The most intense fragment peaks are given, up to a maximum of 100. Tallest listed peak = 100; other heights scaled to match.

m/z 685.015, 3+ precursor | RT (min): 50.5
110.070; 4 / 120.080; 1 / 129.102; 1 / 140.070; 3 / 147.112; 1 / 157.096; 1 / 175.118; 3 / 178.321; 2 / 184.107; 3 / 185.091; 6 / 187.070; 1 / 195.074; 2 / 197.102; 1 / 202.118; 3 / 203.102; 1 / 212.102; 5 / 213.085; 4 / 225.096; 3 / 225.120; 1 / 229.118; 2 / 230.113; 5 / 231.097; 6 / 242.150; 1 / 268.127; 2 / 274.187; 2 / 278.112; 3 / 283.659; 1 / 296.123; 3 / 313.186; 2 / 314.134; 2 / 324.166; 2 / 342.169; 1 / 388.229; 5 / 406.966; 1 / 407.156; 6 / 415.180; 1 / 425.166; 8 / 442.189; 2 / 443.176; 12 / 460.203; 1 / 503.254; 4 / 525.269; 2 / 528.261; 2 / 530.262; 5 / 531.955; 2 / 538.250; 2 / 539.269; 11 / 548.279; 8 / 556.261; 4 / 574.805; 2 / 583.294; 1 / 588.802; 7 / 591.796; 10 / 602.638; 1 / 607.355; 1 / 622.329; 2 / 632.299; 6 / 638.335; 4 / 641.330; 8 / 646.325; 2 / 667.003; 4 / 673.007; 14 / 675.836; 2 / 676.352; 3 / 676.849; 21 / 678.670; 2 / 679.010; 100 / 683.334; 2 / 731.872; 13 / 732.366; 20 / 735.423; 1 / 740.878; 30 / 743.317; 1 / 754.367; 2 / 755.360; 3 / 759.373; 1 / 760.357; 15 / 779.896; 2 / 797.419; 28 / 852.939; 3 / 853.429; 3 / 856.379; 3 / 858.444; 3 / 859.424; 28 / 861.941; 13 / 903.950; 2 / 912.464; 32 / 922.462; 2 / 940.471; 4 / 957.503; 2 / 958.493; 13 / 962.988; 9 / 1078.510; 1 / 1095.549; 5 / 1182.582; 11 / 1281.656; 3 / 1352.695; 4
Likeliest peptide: QTTEIQAVSHVVQEN[Deamidated]NVR
Match confidence: fairly confident, 95%
Mods: deamidation on N15
Intensity explained: 80%
Cleavages seen: 16 of 17
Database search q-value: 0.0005
Order not shown by the fragments: S9-H10
Fragment ions: prec-H2O^3 679.010 | y16^2 912.464 | y13^2 740.878 | y14^2 797.419 | y7 859.424 | y12^2 676.849 | y13-NH3^2 732.366 | y6 760.357 | y15^2 861.941 | y13-H2O^2 731.872 | b4-NH3 443.176 | y10 1182.582 | b10-H2O^2 539.269 | y10^2 591.796 | y17^2 962.988 | y11^2 641.330 | b10^2 548.279 | b11-H2O^2 588.802 | TE internal 231.097 | TT-H2O internal 185.091 | y5 632.299 | b10 1095.549 | y3 388.229 | b2 230.113 | b2-H2O 212.102 | H immonium 110.070 | b2-NH3 213.085 | b9-H2O 940.471 | b12-H2O^2 638.335 | b5-NH3 556.261 | y4 503.254 | y12 1352.695 | y15-H2O^2 852.939 | y1 175.118 | SH internal 225.096 | y11 1281.656 | b7-NH3 755.360 | a2 202.118 | VSH internal 324.166 | b3-NH3 314.134 | b4-H2O 442.189 | b6-H2O 683.334 | IQA internal 313.186 | y16-NH3^2 903.950 | b7-H2O 754.367 | y2 274.187 | IQ internal 242.150 | b10-NH3 1078.510 | TT internal 203.102 | b4 460.203 | SH-CO internal 197.102

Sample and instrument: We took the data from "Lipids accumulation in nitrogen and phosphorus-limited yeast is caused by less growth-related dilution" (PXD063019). Organisms in this study: Yarrowia lipolytica and Rhodotorula toruloides. Conditions of this sample: strain: IFO0880; material: cells; method: label-free data-dependent acquisition, Orbitrap Fusion Lumos. The sample was digested using trypsin. Note that fragmentation was by HCD.